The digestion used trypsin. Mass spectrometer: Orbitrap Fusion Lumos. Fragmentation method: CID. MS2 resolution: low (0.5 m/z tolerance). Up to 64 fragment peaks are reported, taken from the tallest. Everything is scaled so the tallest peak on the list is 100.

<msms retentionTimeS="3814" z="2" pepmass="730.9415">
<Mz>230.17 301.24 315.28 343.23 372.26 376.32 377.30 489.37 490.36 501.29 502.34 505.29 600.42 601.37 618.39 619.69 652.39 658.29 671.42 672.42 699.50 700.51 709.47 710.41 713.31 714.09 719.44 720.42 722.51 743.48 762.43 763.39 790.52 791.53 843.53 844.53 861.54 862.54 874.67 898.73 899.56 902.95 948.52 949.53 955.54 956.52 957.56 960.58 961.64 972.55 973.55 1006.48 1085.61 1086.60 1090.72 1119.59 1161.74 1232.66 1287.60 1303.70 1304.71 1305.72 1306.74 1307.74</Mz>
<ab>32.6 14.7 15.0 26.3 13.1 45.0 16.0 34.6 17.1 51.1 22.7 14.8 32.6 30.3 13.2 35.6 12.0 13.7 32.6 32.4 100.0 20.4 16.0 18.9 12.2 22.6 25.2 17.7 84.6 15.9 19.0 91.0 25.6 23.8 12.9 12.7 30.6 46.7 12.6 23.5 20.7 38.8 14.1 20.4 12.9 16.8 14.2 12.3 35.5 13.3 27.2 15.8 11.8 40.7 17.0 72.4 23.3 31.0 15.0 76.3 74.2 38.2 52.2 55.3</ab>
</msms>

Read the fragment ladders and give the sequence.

In neutral form, the 2+ precursor at m/z 730.9415 has a mass of 1459.868 Da.

y series from the C-terminal end, starting value H2O + H+ (19.018):
y1 376.32: +357.30 = K(+229.16)
y2 489.37: +113.05 = L/I
y3 618.39: +129.02 = E
y4 719.44: +101.05 = T
y5 790.52: +71.08 = A
y6 861.54: +71.02 = A
y7 960.58: +99.04 = V
Last y ion to whole peptide (MH+): 500.30 = a gap consistent with D + R, after taking off the terminal +229.16

b ions in order from the N-terminus, measured from a proton (1.007):
b1 301.24: +300.23 = A with the terminal +229.16
b2 372.26: +71.02 = A
b3 501.29: +129.03 = E
b4 600.42: +99.13 = V
b5 671.42: +71.00 = A
b7 843.53: +172.11 = a gap consistent with A + T, or D + G
b8 972.55: +129.02 = E
b9 1085.61: +113.06 = L/I
Remaining mass between the last b ion and MH+ - H2O: 357.26 = K(+229.16)

So the match is (tmt)-AAEVAATEIK(tmt), and its mass works out to 1459.865 Da. Note that the steps do not separate L from I.

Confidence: very high, 99%
Ions assigned: 376.32 (y1); 489.37 (y2); 618.39 (y3); 719.44 (y4); 790.52 (y5); 861.54 (y6); 960.58 (y7); 301.24 (b1); 372.26 (b2); 501.29 (b3); 600.42 (b4); 671.42 (b5); 843.53 (b7); 972.55 (b8); 1085.61 (b9); 377.30 (y1 iso1); 502.34 (b3 iso1)